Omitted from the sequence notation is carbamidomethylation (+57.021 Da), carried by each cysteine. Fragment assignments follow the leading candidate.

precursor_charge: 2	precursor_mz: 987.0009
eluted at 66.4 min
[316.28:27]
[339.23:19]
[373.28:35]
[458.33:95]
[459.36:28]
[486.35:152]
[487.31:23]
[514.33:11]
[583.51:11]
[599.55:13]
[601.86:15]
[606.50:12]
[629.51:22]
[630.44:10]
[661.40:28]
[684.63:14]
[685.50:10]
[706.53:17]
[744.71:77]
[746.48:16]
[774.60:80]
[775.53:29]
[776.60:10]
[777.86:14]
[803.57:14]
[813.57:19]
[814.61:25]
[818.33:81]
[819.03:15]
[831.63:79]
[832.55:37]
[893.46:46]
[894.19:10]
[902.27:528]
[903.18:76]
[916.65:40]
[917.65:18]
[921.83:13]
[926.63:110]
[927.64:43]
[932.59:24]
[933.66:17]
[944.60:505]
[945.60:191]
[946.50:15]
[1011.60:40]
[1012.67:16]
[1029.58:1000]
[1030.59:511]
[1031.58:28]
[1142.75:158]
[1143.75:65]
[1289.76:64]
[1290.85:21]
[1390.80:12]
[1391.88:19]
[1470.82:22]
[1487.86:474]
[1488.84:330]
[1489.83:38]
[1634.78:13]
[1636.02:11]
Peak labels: a5 at 458.33; b5 at 486.35; b5+i at 487.31; y13(2+) at 744.71; b8-H2O at 813.57; y14(2+) or y7-NH3 at 818.33; b8 at 831.63; b8+i at 832.55; y16(2+) at 902.27; a9 at 916.65; b9-H2O at 926.63; y8 at 932.59; y8+i at 933.66; b9 at 944.60; b9+i at 945.60; y9-H2O at 1011.60; y9-H2O+i at 1012.67; y9 at 1029.58; y9+i at 1030.59; y10 at 1142.75; y10+i at 1143.75; y11 at 1289.76; y11+i at 1290.85; y13-NH3 at 1470.82; y13 at 1487.86; y13+i at 1488.84
Matches:
  GLPAFPTFIPPEDEDLSK - 0.99
PTMs: none | Monoisotopic mass: 1971.9830 Da | Explained intensity: 85% | Backbone bonds with an ion: 6 of 17 | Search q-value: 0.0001 | Source protein: Large ribosomal subunit protein uL3m (Tb03.5L5.850, Q580R4) | Species: Trypanosoma brucei | Order not fixed by the main ion series: G1-L2, P3-F5, P6-T7, P11-K18

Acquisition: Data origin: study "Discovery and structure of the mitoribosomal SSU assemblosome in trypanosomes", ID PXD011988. The sample is from Trypanosoma brucei brucei TREU927. Protease: trypsin. The peptides were measured on LTQ Orbitrap Elite. Fragment tolerance: 0.5 m/z.